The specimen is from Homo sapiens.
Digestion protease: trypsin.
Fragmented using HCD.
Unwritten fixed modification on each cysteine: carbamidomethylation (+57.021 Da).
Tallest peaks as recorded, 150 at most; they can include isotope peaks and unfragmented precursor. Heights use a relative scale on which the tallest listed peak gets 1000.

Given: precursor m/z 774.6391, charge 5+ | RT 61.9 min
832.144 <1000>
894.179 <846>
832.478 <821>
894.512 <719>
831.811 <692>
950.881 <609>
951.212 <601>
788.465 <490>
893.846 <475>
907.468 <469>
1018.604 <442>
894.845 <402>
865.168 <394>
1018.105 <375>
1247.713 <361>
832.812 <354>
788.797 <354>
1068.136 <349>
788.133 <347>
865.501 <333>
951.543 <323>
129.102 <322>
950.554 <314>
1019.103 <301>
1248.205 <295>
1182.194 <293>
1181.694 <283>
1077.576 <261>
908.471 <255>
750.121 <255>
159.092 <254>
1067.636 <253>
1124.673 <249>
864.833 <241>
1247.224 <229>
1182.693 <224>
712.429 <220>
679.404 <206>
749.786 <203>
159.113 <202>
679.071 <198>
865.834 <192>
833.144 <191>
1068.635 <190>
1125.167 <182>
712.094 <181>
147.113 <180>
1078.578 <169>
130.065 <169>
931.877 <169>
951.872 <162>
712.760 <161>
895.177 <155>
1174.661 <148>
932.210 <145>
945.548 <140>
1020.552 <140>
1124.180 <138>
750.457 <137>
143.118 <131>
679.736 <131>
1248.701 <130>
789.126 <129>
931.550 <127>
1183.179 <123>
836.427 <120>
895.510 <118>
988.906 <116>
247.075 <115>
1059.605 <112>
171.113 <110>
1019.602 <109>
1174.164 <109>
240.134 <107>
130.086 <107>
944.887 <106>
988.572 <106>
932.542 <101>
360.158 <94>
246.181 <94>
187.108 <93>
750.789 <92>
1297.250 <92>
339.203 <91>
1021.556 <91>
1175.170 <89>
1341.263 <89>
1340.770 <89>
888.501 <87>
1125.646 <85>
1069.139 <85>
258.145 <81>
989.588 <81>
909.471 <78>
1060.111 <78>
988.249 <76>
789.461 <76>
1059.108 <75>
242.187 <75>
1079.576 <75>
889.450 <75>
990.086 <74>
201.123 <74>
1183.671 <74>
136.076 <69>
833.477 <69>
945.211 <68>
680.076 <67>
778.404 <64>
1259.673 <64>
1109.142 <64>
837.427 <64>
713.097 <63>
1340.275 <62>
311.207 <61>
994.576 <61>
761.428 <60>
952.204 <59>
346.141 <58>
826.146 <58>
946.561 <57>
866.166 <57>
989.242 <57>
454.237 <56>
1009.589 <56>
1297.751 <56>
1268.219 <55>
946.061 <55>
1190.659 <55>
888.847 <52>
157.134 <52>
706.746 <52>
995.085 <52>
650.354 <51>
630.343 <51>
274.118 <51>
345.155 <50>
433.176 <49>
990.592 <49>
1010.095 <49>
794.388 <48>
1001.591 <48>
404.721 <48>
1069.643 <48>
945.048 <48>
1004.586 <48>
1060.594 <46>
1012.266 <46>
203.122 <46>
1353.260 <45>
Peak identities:
mz,ion
147.113,y1+ +K
246.181,y2+ +V
761.428,y7+
1018.105,y18++
679.071,y18+++
1067.636,y19++ +V
712.094,y19+++
1124.180,y20++ +L
749.786,y20+++
1181.694,y21++ +D
788.133,y21+++
1247.224,y22++ +M
831.811,y22+++
864.833,y23+++ +V
1340.275,y24++ +S
893.846,y24+++
950.554,y26+++ +GL
988.249,y27+++ +I
242.187,b2+ +LK
650.354,b6+
836.427,b7+ +W
907.468,b8+ +A
454.237,b8++
1020.552,b9+ +I
1077.576,b10+ +G
1190.659,b11+ +L
129.102,y1-H2O+
130.086,y1-NH3+
1009.589,y18-NH3++
889.450,b8-H2O+
1259.673,b12-H2O+
630.343,b12-H2O++
143.118,int. IG-CO
159.113,int. SV-CO
171.113,int. IG
187.108,int. SV
201.123,int. LS
240.134,int. GLS-H2O
247.075,int. MD
258.145,int. GLS
274.118,int. SW
345.155,int. SWA
346.141,int. VMD
360.158,int. MDL
433.176,int. SVMD
136.076,imm. Y
159.092,imm. W
679.404,y18+++ M+1
679.736,y18+++ M+2
680.076,y18+++ M+3
712.429,y19+++ M+1
712.760,y19+++ M+2
713.097,y19+++ M+3
750.121,y20+++ M+1
750.457,y20+++ M+2
750.789,y20+++ M+3
788.465,y21+++ M+1
788.797,y21+++ M+2
789.126,y21+++ M+3
832.144,y22+++ M+1
832.478,y22+++ M+2
832.812,y22+++ M+3
837.427,b7+ M+1
865.168,y23+++ M+1
865.501,y23+++ M+2
865.834,y23+++ M+3
894.179,y24+++ M+1
894.512,y24+++ M+2
894.845,y24+++ M+3
908.471,b8+ M+1
909.471,b8+ M+2
950.881,y26+++ M+1
951.212,y26+++ M+2
951.543,y26+++ M+3
1010.095,y18-NH3++ M+1
1018.604,y18++ M+1
1019.103,y18++ M+2
1019.602,y18++ M+3
1021.556,b9+ M+1
1068.136,y19++ M+1
1068.635,y19++ M+2
1069.139,y19++ M+3
1078.578,b10+ M+1
1079.576,b10+ M+2
1124.673,y20++ M+1
1125.167,y20++ M+2
1182.194,y21++ M+1
1182.693,y21++ M+2
1340.770,y24++ M+1
1341.263,y24++ M+2
Rank 1: LKGYTSWAIGLSVMDLVGSILKNLRRVHPVSTMVK 99%
Chemical formula: C175H294N48O46S2; Calculated monoisotopic mass: 3868.1583 Da; Precursor error: +0.2 ppm; Intensity explained: 78%; Species: Homo sapiens; Order not shown by the fragments: L1-K2, G3-S6, G18-H28, P29-M33